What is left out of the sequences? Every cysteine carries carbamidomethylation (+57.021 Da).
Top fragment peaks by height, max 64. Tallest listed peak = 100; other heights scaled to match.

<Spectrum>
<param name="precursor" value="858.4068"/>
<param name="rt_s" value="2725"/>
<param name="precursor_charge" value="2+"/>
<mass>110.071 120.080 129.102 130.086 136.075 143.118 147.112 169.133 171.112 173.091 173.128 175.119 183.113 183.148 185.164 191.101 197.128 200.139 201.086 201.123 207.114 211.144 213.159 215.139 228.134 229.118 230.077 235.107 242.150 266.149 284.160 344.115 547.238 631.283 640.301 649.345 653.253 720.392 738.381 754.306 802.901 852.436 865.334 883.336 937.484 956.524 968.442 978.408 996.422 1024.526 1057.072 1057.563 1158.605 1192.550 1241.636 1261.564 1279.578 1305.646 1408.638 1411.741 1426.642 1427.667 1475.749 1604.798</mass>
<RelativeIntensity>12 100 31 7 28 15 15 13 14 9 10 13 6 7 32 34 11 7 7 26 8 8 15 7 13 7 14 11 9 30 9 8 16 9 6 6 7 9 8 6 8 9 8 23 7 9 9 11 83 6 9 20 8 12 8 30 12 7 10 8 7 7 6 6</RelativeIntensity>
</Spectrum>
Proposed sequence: DGDDLHTELPVSFVTA (confidence 0.99)
Mods: none | Formula: C75H114N18O28 | Calculated monoisotopic mass: 1714.8050 Da | Bond coverage: 9 of 15 | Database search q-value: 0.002 | Specificity: one end was not made by the enzyme
Fragment annotation: immonium H 110.071, immonium F 120.080, internal PV-CO 169.133, y2-H2O 173.091, internal VT-CO 173.128, internal VT-H2O 183.113, internal LP-CO 183.148, y2 191.101, internal PV 197.128, internal VT 201.123, internal SF-CO 207.114, internal LP 211.144, internal DL 229.118, internal SF 235.107, internal PVS-H2O 266.149, internal PVS 284.160, b10 2+ 547.238, b12-H2O 2+ 631.283, b12 2+ 640.301, b6 653.253, y7 720.392, b7 754.306, b8-H2O 865.334, b8 883.336, b9-H2O 978.408, b9 996.422, b11 1192.550, b12-H2O 1261.564, b12 1279.578, b13-H2O 1408.638, b13 1426.642

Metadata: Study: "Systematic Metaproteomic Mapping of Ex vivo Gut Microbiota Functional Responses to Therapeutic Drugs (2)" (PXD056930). Proteins were subjected to digestion with trypsin. Instrument used: Orbitrap Exploris 480. Fragmentation used: HCD.